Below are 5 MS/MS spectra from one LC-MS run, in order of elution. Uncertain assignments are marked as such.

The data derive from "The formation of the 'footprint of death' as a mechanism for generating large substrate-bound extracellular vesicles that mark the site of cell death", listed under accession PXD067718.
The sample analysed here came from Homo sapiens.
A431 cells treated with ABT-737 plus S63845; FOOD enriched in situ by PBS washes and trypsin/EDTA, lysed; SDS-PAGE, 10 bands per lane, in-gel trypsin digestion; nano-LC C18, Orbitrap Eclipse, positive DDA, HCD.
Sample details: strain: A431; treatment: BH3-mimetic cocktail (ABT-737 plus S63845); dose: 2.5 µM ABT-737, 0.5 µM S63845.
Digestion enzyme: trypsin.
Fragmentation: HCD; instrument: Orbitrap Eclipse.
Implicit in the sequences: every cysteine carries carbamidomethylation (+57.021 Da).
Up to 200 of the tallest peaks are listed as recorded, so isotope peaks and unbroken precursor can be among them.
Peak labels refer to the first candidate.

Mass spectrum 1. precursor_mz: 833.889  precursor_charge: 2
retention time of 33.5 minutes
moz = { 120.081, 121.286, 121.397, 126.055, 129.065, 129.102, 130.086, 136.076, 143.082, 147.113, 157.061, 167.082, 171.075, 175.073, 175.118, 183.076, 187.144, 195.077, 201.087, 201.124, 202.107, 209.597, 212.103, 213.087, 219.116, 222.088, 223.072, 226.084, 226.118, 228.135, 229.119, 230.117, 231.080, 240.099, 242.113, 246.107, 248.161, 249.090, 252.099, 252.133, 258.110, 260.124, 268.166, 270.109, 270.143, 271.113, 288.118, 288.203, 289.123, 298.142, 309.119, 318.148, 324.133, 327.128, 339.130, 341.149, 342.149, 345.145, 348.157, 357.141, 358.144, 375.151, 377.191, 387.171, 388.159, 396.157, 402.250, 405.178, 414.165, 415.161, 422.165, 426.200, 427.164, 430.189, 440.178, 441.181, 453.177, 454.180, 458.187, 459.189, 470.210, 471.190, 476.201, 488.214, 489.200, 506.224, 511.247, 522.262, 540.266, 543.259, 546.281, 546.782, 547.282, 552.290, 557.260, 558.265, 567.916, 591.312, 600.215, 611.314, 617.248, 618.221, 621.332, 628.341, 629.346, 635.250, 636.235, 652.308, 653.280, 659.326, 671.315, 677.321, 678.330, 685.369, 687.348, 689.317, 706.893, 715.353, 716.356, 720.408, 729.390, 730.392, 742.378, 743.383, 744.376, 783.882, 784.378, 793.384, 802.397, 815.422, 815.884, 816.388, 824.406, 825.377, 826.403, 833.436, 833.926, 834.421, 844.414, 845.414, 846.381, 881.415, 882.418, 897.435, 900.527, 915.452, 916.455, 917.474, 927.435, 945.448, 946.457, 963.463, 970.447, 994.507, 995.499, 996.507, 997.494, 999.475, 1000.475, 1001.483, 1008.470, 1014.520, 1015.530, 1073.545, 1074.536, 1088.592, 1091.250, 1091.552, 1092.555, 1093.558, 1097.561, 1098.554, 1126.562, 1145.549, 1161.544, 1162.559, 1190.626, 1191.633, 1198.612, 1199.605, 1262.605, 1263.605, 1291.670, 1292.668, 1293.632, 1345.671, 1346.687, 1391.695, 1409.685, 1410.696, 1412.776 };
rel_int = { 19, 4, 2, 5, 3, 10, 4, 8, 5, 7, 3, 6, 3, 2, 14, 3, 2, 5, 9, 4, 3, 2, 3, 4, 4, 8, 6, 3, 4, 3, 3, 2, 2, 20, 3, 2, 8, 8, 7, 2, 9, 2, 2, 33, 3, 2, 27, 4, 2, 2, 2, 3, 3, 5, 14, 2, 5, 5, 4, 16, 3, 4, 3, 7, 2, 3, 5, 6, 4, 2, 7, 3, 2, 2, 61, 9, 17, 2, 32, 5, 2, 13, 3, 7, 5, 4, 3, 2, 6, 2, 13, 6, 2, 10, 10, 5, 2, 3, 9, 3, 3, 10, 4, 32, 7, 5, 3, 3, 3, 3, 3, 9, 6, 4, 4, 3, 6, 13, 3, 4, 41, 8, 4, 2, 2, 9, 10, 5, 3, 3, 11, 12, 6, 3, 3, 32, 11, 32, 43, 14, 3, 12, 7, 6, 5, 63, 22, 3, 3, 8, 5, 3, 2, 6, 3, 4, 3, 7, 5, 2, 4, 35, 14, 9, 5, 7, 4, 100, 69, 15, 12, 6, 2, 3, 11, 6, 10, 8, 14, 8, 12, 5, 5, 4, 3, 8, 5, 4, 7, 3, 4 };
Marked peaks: 175.12: y1, 288.20: y2, 402.25: y3, 628.34: y5, 729.39: y6, 844.41: y7, 915.45: y8, 1014.52: y9, 1161.54: y10, 1262.61: y11, 1409.69: y12, 171.08: b1, 258.11: b2, 405.18: b3, 506.22: b4, 611.31: y5-NH3, 826.40: y7-H2O, 897.44: y8-H2O, 996.51: y9-H2O, 997.49: y9-NH3, 1097.56: y10-CH4SO, 1198.61: y11-CH4SO, 1345.67: y12-CH4SO, 240.10: b2-H2O, 387.17: b3-H2O, 488.21: b4-H2O, 489.20: b4-NH3, 635.25: b5-H2O, 636.24: b5-NH3, 143.08: a1, 230.12: a2, 825.38: p-NH3²⁺, 270.11: internal-ADT-H2O, 288.12: internal-ADT, 318.15: internal-M(+15.99)VA, 348.16: internal-TM(+15.99)V, 396.16: internal-FTM(+15.99), 120.08: F immonium, 271.11: internal-ADT-H2O M+1, 289.12: internal-ADT M+1, 629.35: y5 M+1, 730.39: y6 M+1, 845.41: y7 M+1, 916.46: y8 M+1, 1015.53: y9 M+1, 1098.55: y10-CH4SO M+1, 1199.61: y11-CH4SO M+1, 1263.61: y11 M+1, 1410.70: y12 M+1
Best hit: (+42.01)-QSFTM(+15.99)VADTPENLR (prob. 85%); else something else (prob. 15%)
Modified residues: acetylation on the N-terminus and oxidation on M5 | Elemental formula: C70H111N19O26S | Bond coverage: 12 of 13 | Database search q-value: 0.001 | Residues whose order the peaks leave open: P10-E11

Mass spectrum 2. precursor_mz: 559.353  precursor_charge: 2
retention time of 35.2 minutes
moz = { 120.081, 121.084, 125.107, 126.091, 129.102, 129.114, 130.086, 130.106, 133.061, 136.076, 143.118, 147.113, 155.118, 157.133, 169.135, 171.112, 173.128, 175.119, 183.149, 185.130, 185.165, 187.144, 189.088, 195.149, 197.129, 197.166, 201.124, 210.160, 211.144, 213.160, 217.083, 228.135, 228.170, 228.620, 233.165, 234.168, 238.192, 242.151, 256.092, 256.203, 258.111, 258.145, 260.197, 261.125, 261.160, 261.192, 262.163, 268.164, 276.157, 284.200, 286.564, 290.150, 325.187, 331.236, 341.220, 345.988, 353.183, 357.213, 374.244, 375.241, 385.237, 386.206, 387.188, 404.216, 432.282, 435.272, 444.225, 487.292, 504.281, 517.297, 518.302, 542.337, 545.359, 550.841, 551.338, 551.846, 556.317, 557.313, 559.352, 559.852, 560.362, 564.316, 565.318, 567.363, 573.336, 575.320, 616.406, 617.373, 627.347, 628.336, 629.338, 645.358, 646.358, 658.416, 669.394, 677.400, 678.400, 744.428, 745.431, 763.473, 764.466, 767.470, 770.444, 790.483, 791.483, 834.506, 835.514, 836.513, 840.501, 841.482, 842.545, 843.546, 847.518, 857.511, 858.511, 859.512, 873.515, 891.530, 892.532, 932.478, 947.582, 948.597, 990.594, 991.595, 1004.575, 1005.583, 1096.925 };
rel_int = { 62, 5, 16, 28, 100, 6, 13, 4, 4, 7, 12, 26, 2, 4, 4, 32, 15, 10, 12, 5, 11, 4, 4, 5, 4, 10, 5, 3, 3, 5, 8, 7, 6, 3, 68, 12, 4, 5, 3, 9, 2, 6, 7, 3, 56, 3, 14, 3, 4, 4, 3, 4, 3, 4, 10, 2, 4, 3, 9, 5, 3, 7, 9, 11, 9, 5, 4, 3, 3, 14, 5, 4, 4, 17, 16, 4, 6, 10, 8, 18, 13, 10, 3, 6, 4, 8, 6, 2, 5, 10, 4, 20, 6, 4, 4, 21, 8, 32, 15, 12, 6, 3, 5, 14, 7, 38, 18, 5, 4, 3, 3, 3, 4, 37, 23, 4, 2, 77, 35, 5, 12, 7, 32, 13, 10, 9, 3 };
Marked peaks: 147.11: y1, 260.20: y2, 331.24: y3, 432.28: y4, 545.36: y5, 616.41: y6, 763.47: y7, 834.51: y8, 947.58: y9, 171.11: b1, 284.20: b2, 573.34: b5, 129.10: y1-H2O, 130.09: y1-NH3, 556.32: b5-NH3, 669.39: b6-NH3, 770.44: b7-NH3, 385.24: b7-H2O²⁺, 840.50: b8-H2O, 841.48: b8-NH3, 143.12: a1, 256.20: a2, 550.84: p-NH3²⁺, 559.35: p²⁺, 290.15: internal-AFA, 357.21: internal-AITA, 120.08: F immonium, 121.08: F immonium M+1, 130.11: y1-H2O M+1, 551.34: p-NH3²⁺ M+1, 835.51: y8 M+1, 836.51: y8 M+2
Best hit: (+42.01)-KIAFAITAIK (prob. 90%)
Modified residues: acetylation on the N-terminus | Elemental formula: C54H92N12O13 | Bond coverage: 9 of 9 | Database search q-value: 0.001 | Residues whose order the peaks leave open: none

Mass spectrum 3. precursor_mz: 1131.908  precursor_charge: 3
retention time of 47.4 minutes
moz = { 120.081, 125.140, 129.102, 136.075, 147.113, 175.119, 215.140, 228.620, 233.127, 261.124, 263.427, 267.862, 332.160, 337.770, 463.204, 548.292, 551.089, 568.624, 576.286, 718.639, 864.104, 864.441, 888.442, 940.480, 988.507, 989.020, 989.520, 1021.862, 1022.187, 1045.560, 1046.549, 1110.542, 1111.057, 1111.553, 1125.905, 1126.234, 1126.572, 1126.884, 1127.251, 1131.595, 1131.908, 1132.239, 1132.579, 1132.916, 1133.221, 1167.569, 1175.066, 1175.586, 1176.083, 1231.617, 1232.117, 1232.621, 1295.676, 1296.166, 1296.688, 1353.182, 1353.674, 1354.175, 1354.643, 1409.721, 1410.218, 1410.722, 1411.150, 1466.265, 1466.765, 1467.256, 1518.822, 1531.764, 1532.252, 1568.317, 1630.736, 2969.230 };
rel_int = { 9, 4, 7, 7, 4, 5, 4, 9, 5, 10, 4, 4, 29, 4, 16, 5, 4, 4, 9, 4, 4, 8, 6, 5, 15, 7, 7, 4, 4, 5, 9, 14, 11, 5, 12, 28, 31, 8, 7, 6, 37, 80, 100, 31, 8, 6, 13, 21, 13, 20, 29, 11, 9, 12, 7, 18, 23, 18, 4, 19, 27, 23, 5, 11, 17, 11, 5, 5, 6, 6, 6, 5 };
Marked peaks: 175.12: y1, 888.44: y17²⁺, 988.51: y19²⁺, 1110.54: y21²⁺, 1175.07: y22²⁺, 1231.62: y23²⁺, 1295.68: y24²⁺, 1353.18: y25²⁺, 1409.72: y26²⁺, 1466.27: y27²⁺, 261.12: b2, 332.16: b3, 463.20: b4, 576.29: b5, 1045.56: b9, 1531.76: b13, 233.13: a2, 548.29: a5, 1125.91: p-H2O³⁺, 1126.23: p-NH3³⁺, 1131.91: p³⁺, 215.14: internal-TL, 120.08: F immonium, 1126.57: p-NH3³⁺ M+1, 1132.24: p³⁺ M+1, 1132.58: p³⁺ M+2, 1132.92: p³⁺ M+3, 1232.12: y23²⁺ M+1, 1232.62: y23²⁺ M+2, 1296.17: y24²⁺ M+1, 1353.67: y25²⁺ M+1, 1354.18: y25²⁺ M+2, 1410.22: y26²⁺ M+1, 1410.72: y26²⁺ M+2, 1466.77: y27²⁺ M+1, 1467.26: y27²⁺ M+2
Best hit: (+42.01)-AFAMIIDKLEEDISSSMTNSTAASRPPVTLR (prob. 35%); else something else (prob. 65%)

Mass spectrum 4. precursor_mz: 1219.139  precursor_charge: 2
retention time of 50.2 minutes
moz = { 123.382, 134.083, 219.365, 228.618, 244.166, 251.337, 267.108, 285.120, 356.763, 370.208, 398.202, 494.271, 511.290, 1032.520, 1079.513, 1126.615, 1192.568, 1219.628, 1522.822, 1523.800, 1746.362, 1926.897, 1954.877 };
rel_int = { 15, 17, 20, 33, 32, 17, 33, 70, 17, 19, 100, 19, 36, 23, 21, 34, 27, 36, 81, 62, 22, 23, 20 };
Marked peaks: 244.17: y2, 1126.62: y9, 1522.82: y13, 285.12: b2, 398.20: b3, 511.29: b4, 267.11: b2-H2O, 494.27: b4-NH3, 370.21: a3
Best hit: (+42.01)-NQLIEQFPGIEPWLNQIMPK (prob. 40%); else something else (prob. 60%)

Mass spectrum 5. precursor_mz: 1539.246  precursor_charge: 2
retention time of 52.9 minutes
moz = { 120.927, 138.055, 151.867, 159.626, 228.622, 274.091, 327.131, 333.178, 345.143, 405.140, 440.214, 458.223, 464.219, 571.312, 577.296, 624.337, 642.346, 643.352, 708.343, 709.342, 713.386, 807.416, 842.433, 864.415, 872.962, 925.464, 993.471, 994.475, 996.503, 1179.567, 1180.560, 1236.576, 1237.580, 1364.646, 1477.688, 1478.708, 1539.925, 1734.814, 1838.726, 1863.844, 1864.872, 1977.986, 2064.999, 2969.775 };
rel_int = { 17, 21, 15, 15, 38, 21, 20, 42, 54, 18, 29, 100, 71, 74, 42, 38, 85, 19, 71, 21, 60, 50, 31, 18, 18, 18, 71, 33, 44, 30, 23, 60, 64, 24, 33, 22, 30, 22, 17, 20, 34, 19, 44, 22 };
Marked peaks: 333.18: y3, 464.22: y4, 577.30: y5, 708.34: y6, 807.42: y7, 993.47: y9, 1179.57: y10, 1236.58: y11, 1364.65: y12, 1477.69: y13, 1734.81: y15, 1863.84: y16, 345.14: b3, 458.22: b4, 571.31: b5, 642.35: b6, 713.39: b7, 842.43: b8, 327.13: b3-H2O, 440.21: b4-H2O, 624.34: b6-H2O, 925.46: b9-H2O, 996.50: b10-H2O, 643.35: b6 M+1, 709.34: y6 M+1, 994.48: y9 M+1, 1237.58: y11 M+1
Best hit: (+42.01)-STNLLAAETASLEEQLQGWGEVMLMADK (prob. 90%)
Modified residues: acetylation on the N-terminus | Elemental formula: C132H213N33O47S2 | Bond coverage: 18 of 27 | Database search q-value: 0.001 | Residues whose order the peaks leave open: S1-N3, T9-L12, E14-Q15, G20-E21, A26-K28